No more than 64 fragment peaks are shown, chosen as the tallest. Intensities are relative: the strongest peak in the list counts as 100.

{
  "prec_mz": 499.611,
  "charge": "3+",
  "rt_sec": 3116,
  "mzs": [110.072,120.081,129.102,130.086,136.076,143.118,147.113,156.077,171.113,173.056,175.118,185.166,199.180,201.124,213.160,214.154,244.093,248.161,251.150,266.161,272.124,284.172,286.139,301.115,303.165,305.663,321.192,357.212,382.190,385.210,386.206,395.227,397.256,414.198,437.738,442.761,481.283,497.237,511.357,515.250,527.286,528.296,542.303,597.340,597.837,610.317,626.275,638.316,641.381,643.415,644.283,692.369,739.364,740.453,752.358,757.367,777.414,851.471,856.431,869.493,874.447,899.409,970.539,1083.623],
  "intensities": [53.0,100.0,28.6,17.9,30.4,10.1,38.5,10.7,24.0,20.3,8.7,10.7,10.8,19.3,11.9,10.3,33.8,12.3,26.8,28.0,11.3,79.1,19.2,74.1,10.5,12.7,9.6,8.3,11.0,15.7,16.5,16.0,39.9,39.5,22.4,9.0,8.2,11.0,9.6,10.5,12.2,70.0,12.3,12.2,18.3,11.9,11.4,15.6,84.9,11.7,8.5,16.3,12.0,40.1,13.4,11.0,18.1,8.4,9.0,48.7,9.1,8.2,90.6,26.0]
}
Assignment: IGDQLTEVLMLHK (0.99)
Calculated monoisotopic mass: 1495.8069 Da
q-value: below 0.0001
Protein's organism: Photorhabdus laumondii
Measured neutral mass: 1495.811 Da
Residues the ladder does not order: none
Fragment matches: 147.113 y1, 284.172 y2, 397.256 y3, 528.296 y4, 641.381 y5, 321.192 y5^2, 740.453 y6, 869.493 y7, 970.539 y8, 1083.623 y9, 692.369 y12^2, 171.113 b2, 286.139 b3, 414.198 b4, 527.286 b5, 757.367 b7, 129.102 y1-H2O, 130.086 y1-NH3, 266.161 y2-H2O, 597.340 y10-H2O^2, 597.837 y10-NH3^2, 610.317 b6-H2O, 739.364 b7-H2O, 143.118 a2, 386.206 a4, 173.056 internal GD, 185.166 internal VL-CO, 213.160 internal VL, 244.093 internal DQ, 251.150 internal LH, 301.115 internal GDQ, 382.190 internal MLH, 110.072 H immonium

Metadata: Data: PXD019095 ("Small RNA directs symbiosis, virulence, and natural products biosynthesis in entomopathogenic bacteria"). Origin (species): Photorhabdus laumondii. Digestion enzyme: trypsin. Acquired on Q Exactive.